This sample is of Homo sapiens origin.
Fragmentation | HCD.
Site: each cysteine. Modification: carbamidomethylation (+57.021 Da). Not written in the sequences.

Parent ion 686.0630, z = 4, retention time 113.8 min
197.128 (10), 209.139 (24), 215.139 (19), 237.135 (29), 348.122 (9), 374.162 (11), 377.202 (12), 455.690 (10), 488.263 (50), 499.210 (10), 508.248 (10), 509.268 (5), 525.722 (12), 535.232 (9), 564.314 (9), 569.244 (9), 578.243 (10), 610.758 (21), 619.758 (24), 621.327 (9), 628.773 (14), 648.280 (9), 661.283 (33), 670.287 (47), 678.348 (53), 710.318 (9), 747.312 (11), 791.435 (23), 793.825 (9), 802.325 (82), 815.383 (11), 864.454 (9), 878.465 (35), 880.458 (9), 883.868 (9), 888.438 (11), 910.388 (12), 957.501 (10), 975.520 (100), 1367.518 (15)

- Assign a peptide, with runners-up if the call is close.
  HVGSDNHYSASTTMDYPSLGLMTEK
Match probability: 0.99

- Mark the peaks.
  209.139 is a2+, 237.135 is b2+, 348.122 is TMD internal, 374.162 is b7++, 377.202 is y3+, 455.690 is b8++, 488.263 is y9++, 499.210 is b9++, 508.248 is y4+, 525.722 is b10-H2O++, 569.244 is b11-H2O++, 578.243 is b11++, 619.758 is b12-H2O++, 621.327 is y5+, 628.773 is b12++, 670.287 is b13-H2O++, 678.348 is y6+, 747.312 is b7+, 791.435 is y7+, 802.325 is b15++, 878.465 is y8+, 883.868 is b16++, 910.388 is b8+, 957.501 is y9-H2O+, 975.520 is y9+